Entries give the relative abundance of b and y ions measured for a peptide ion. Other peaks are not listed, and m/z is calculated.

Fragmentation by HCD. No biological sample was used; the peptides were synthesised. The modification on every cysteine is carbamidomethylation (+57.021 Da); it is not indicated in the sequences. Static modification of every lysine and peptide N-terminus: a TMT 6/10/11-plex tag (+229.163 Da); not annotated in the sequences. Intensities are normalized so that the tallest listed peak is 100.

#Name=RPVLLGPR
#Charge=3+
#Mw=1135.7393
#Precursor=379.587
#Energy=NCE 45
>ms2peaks
136.589 <2> y2++, 175.119 <100> y1, 193.639 <16> b1++, 242.166 <11> b2++, 272.172 <21> y2, 291.700 <31> b3++, 329.193 <65> y3, 348.242 <28> b4++, 386.271 <16> b1, 404.784 <9> b5++
433.295 <6> b6++, 442.277 <71> y4, 483.324 <7> b2, 555.361 <30> y5, 582.393 <17> b3, 654.430 <16> y6, 695.477 <12> b4, 751.482 <28> y7

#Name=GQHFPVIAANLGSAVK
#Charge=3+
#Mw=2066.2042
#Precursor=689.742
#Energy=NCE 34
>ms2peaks
276.658 <13> b3++, 350.192 <52> b4++, 376.276 <45> y1, 398.719 <26> b5++, 415.250 <6> b2, 448.253 <91> b6++, 475.344 <36> y2, 504.795 <54> b7++, 540.314 <70> b8++, 546.381 <24> y3
552.309 <32> b3, 575.832 <41> b9++, 632.854 <51> b10++, 633.413 <16> y4, 689.396 <40> b11++, 690.435 <100> y5, 699.378 <53> b4, 717.906 <5> b12++, 761.422 <1> b13++, 796.430 <1> b5
803.519 <15> y6, 895.499 <8> b6, 917.562 <14> y7, 988.599 <9> y8, 1008.583 <6> b7, 1059.636 <7> y9, 1079.620 <4> b8, 1150.657 <3> b9, 1172.720 <3> y10, 1264.700 <2> b10
1368.841 <1> y12

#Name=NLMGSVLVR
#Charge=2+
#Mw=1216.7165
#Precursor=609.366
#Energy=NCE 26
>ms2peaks
175.119 <100> y1, 274.187 <4> y2, 344.213 <35> b1, 457.297 <31> b2, 588.338 <41> b3, 630.393 <21> y6, 645.359 <6> b4, 732.391 <17> b5, 761.434 <33> y7, 831.460 <54> b6
874.518 <34> y8, 944.544 <62> b7, 1043.612 <53> b8

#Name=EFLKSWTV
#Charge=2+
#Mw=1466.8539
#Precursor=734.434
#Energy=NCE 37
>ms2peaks
219.134 <9> y2, 359.213 <100> b1, 488.815 <69> b4++, 506.281 <60> b2, 532.331 <84> b5++, 619.365 <57> b3, 625.371 <80> b6++, 675.895 <59> b7++, 849.503 <34> y5, 962.587 <17> y6
1063.655 <7> b5, 1109.656 <29> y7

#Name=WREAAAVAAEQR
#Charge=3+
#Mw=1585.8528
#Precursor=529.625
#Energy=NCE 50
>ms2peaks
175.119 <100> y1, 286.679 <25> b2++, 303.178 <99> y2, 351.200 <12> b3++, 386.719 <11> b4++, 416.250 <22> b1, 422.237 <27> b5++, 432.220 <7> y3, 457.756 <60> b6++, 503.257 <21> y4
507.290 <39> b7++, 542.809 <16> b8++, 574.294 <45> y5, 578.327 <4> b9++, 673.363 <18> y6, 701.393 <5> b3, 744.400 <18> y7, 815.437 <17> y8, 843.467 <13> b5, 914.505 <21> b6
1013.573 <5> b7, 1015.517 <5> y10

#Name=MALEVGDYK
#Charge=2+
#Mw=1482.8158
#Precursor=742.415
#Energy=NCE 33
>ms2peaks
361.211 <35> b1, 376.276 <19> y1, 432.248 <42> b2, 539.339 <100> y2, 545.332 <32> b3, 654.366 <8> y3, 674.374 <59> b4, 711.387 <42> y4, 773.443 <27> b5, 810.456 <32> y5
830.464 <7> b6, 939.498 <24> y6, 945.491 <63> b7, 1052.583 <18> y7, 1108.555 <7> b8, 1123.620 <28> y8

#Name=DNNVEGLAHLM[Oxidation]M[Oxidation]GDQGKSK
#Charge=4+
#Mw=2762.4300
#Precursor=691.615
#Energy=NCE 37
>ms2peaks
345.197 <17> b1, 376.276 <15> y1, 410.786 <6> y3++, 439.297 <19> y4++, 459.240 <6> b2, 463.308 <15> y2, 503.326 <83> y5++, 560.840 <11> y6++, 573.283 <43> b3, 574.641 <21> y11+++
589.351 <55> y7++, 590.301 <100> b9++, 598.320 <6> y12+++, 646.843 <47> b10++, 662.868 <23> y8++, 720.361 <13> b11++, 736.386 <21> y9++, 792.928 <6> y10++, 801.394 <32> b5, 858.415 <79> b6
861.458 <6> y11++, 877.587 <4> y4, 971.500 <47> b7, 1042.537 <96> b8

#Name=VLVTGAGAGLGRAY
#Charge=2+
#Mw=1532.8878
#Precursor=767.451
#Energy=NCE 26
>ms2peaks
182.081 <3> y1, 253.118 <7> y2, 329.239 <100> b1, 409.219 <3> y3, 442.323 <62> b2, 466.241 <5> y4, 541.391 <54> b3, 636.346 <6> y6, 641.396 <44> b12++, 642.439 <23> b4
676.914 <21> b13++, 699.460 <10> b5, 707.383 <3> y7, 764.405 <12> y8, 770.497 <16> b6, 827.519 <7> b7, 835.442 <5> y9, 892.464 <20> y10, 898.556 <11> b8, 955.577 <10> b9
993.511 <34> y11, 1068.661 <4> b10, 1092.580 <17> y12, 1205.664 <29> y13

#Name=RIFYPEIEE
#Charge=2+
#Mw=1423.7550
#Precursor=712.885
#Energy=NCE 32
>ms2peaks
148.060 <7> y1, 277.103 <6> y2, 386.271 <5> b1, 390.187 <4> y3, 405.247 <9> b4++, 453.774 <10> b5++, 499.355 <2> b2, 518.295 <100> b6++, 574.837 <34> b7++, 616.282 <12> y5
639.358 <60> b8++, 646.424 <9> b3, 779.346 <4> y6, 809.487 <27> b4, 906.540 <2> b5, 1035.583 <61> b6, 1148.667 <13> b7, 1277.709 <5> b8

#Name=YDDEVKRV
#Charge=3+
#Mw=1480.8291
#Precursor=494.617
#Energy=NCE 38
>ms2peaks
118.086 <2> y1, 274.187 <4> y2, 316.226 <21> y3++, 365.760 <32> y4++, 393.234 <10> b1, 430.282 <100> y5++, 487.795 <59> y6++, 508.260 <50> b2, 545.309 <10> y7++, 604.832 <32> b6++
623.287 <86> b3, 631.445 <1> y3, 752.330 <30> b4, 851.398 <3> b5

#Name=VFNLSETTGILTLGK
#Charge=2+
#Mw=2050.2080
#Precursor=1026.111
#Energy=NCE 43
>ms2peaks
329.239 <100> b1, 376.276 <30> y1, 433.297 <61> y2, 476.307 <52> b2, 546.381 <26> y3, 590.350 <73> b3, 647.429 <26> y4, 703.434 <27> b4, 760.513 <19> y5, 790.466 <20> b5
873.597 <4> y6, 919.509 <21> b6, 930.619 <8> y7, 1020.556 <8> b7, 1031.666 <4> y8, 1121.604 <4> b8, 1132.714 <5> y9, 1178.625 <12> b9, 1291.710 <3> b10, 1348.788 <4> y11
1404.794 <3> b11